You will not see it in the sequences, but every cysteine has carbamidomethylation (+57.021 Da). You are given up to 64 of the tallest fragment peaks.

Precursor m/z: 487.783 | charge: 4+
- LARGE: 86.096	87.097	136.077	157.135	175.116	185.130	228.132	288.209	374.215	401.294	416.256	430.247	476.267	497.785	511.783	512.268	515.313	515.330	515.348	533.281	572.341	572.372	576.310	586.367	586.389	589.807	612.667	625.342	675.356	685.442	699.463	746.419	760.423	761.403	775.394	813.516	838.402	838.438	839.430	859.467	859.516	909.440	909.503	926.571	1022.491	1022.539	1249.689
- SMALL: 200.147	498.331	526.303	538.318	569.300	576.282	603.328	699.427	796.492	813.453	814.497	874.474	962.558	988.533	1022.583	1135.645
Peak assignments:
| m/z | ion |
|---|---|
| 515.330 | y4 |
| 86.096 | immonium L/I |
| 859.467 | b8 |
| 1022.539 | b9 |
| 625.342 | b11^2+ |
| 586.367 | y5 |
| 533.281 | b5 |
| 136.077 | immonium Y |
| 401.294 | y3 |
| 813.516 | y7 |
| 157.135 | a2 |
| 288.209 | y2 |
| 430.247 | b8^2+ |
| 185.130 | b2 |
| 926.571 | y8 |
| 511.783 | b9^2+ |
| 175.116 | y1 |
| 699.463 | y6 |
| 909.503 | y16-NH3^2+ |
| 1249.689 | b11 |
| 760.423 | b7 |
| 1135.645 | b10 |
Peptide call: IAPNHLNVYINLANLIR
Confidence: 0.99
Modified residues: none
Formula: C89H146N26O23
Theoretical neutral mass: 1947.1054 Da
Intensity explained: 52%
Backbone bonds with an ion: 12 of 16
Measured neutral mass: 1947.103 Da
Residues the ladder does not order: I1-A2, P3-H5, L6-N7

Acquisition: Taxon: Homo sapiens. The sample: strain: 585A1 induced pluripotent stem cell line; material: cells. Digested with trypsin. The spectra were recorded on TripleTOF 5600.